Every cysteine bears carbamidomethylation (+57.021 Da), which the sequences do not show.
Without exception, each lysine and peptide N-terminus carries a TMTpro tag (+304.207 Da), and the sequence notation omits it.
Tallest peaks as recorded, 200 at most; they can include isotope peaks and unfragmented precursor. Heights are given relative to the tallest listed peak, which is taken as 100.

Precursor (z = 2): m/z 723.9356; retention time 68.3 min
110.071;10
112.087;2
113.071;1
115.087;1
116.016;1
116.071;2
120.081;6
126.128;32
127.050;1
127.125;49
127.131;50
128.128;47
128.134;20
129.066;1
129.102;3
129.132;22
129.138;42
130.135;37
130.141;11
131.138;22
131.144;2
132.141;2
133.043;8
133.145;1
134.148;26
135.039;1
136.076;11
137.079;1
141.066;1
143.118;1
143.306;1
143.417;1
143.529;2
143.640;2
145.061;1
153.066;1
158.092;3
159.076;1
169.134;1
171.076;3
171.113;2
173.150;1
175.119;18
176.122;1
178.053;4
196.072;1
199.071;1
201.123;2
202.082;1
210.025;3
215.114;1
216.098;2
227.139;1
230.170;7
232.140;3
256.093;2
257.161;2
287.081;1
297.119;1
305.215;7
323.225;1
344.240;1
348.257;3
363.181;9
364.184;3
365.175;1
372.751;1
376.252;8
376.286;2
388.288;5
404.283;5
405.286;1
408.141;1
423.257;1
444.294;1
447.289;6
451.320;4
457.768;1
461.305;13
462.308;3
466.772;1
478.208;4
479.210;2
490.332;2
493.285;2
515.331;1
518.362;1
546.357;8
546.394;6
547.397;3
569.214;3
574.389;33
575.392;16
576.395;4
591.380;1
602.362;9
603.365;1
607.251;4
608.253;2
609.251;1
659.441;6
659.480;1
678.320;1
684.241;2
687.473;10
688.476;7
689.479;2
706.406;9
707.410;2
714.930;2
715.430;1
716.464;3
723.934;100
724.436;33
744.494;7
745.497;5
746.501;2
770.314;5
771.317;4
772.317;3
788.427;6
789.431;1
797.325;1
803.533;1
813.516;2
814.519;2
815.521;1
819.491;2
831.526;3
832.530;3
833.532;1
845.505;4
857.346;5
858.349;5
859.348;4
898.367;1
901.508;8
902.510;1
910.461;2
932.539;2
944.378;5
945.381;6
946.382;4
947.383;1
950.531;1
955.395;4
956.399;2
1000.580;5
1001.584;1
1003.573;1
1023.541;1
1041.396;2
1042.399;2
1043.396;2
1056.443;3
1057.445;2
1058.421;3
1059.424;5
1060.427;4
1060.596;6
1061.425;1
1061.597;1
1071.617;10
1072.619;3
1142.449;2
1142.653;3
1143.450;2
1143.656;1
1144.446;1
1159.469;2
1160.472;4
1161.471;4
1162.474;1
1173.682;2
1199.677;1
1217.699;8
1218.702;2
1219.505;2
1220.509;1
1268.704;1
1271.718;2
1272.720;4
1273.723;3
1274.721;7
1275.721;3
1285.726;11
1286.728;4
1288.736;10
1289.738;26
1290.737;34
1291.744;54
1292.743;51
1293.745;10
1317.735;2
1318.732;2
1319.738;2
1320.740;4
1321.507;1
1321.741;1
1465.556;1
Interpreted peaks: 175.119 (y1+), 444.294 (y4+), 515.331 (y5+), 602.362 (y6+), 788.427 (y8+), 901.508 (y9+), 1000.580 (y10+), 1071.617 (y11+), 376.252 (b1+), 447.289 (b2+), 546.357 (b3+), 659.441 (b4+), 716.464 (b5+), 845.505 (b6+), 932.539 (b7+), 1003.573 (b8+), 1060.596 (b9+), 1173.682 (b10+), 158.092 (y1-NH3+), 257.161 (y2-NH3+), 348.257 (a1+), 518.362 (a3+), 714.930 (precursor-H2O++), 723.934 (precursor++), 216.098 (int SAG), 112.087 (immonium R-NH3), 305.215 (intact tag), 126.128 (reporter), 127.125 (reporter), 127.131 (reporter), 128.128 (reporter), 128.134 (reporter), 129.132 (reporter), 129.138 (reporter), 130.135 (reporter), 130.141 (reporter), 131.138 (reporter), 131.144 (reporter), 132.141 (reporter), 133.145 (reporter), 134.148 (reporter), 176.122 (y1+ isotope), 603.365 (y6+ isotope), 715.430 (precursor-H2O++ isotope), 724.436 (precursor++ isotope), 789.431 (y8+ isotope), 902.510 (y9+ isotope), 1001.584 (y10+ isotope), 1061.597 (b9+ isotope), 1072.619 (y11+ isotope)
Sequences that fit: {"AAVLGESAGLVR": "99%"}
Elemental formula: C57[13C]7H112N16[15N]2O19 | Mass error: +2.7 ppm | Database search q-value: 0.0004 | From protein: Inter-alpha-trypsin inhibitor heavy chain H1 (Itih1, Q61702) | Protein positions: 123-134 | Neutral mass: 1445.857 Da | Residues the ladder does not order: none

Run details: The study's record names Acyrthosiphon pisum and Mus musculus. Recorded for this sample: material: tissue membrane protein fraction (pooled TMT mix of six tissues); tmt channels: kidney, heart, brain, liver, brown adipose tissue, white adipose tissue (2 replicates each), tissue mixture; extract: SDC-ACE enriched de-palmitoylated peptides; method: TMTpro labelling, high pH RP fractionation, Orbitrap Exploris 480, HCD; fraction: high pH fraction 04. Digestion of the proteins employed trypsin. Peptides were fragmented with HCD.